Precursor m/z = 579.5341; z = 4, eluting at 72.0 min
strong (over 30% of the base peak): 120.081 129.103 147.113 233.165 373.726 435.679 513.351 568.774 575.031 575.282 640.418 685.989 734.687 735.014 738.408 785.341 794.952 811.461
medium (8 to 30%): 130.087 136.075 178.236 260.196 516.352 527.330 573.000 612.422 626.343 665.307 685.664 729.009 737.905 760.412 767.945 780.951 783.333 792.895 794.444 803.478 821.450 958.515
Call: LFTFHADIC[Carbamidomethyl]TLPDTEKQIK with a calcium ion in place of two protons (+37.947 Da); the site is not settled (0.40)
Observed mass: 2314.107 Da
Peak identities:
147.113: y1 +K
260.196: y2 +I
516.352: y4 +KQ
373.726: y6^2 +TE
958.515: y8 +PD
685.664: y17^3
734.687: y18^3 +F
435.679: b7^2
785.341: b13^2
685.989: b17^3
129.103: y1-H2O
130.087: y1-NH3
233.165: a2
575.031: p-H2O^4
575.282: p-NH3^4
120.081: F immonium
735.014: y18^3 iso1

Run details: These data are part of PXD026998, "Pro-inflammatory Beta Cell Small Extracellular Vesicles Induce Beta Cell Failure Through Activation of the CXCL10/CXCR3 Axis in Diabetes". Organism: Mus musculus. The sample: strain: MIN6; material: small extracellular vesicles from beta cells; treatment: pro-inflammatory cytokines. Proteins were subjected to digestion with trypsin. Spectra were recorded on Orbitrap Fusion Lumos using HCD fragmentation.